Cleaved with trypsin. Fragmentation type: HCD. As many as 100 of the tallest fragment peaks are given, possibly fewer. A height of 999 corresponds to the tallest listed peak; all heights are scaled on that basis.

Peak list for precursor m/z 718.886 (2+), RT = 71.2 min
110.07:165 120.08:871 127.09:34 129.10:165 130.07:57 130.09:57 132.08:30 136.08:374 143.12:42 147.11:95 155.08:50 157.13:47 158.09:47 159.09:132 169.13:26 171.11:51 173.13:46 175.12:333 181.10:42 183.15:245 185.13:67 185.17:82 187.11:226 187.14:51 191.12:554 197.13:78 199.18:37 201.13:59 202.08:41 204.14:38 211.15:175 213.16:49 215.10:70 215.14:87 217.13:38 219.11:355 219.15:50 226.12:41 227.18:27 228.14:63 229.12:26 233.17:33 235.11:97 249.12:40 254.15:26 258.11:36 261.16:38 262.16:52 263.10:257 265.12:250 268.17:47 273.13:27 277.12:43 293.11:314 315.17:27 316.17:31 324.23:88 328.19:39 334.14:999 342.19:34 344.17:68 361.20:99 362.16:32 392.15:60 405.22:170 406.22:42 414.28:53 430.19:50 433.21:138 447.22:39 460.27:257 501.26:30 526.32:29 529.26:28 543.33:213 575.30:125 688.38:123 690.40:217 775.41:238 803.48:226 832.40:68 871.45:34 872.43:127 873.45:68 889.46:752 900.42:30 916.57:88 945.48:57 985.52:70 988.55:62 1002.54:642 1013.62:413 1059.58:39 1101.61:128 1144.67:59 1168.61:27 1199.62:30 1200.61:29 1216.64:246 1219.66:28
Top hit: YEMPILFPIASR
Reliability: 0.99
Elemental formula: C68H105N15O17S | Theoretical neutral mass: 1435.7534 Da | Bond coverage: 8 of 11 | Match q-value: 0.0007 | Measured neutral mass: 1435.757 Da | Stretches of unproven order: Y1-E2, P8-A10
Peak identities:
175.12 → y1
262.16 → y2
543.33 → y5
690.40 → y6
803.48 → y7
916.57 → y8
1013.62 → y9
1144.67 → y10
293.11 → b2
158.09 → y1-NH3
316.17 → y3-NH3
265.12 → a2
324.23 → internal-PIL
342.19 → internal-MPI
120.08 → immonium F
136.08 → immonium Y
Looks chimeric with: AFDVINSLDVWR, charge 2, m/z 717.87; its peaks: b2 219.11, b3 334.14, y2 361.20, b4 433.21, y3 460.27, y4 575.30, y5 688.38, y6 775.41, y7 889.46, y8 1002.54, y9 1101.61, y10 1216.64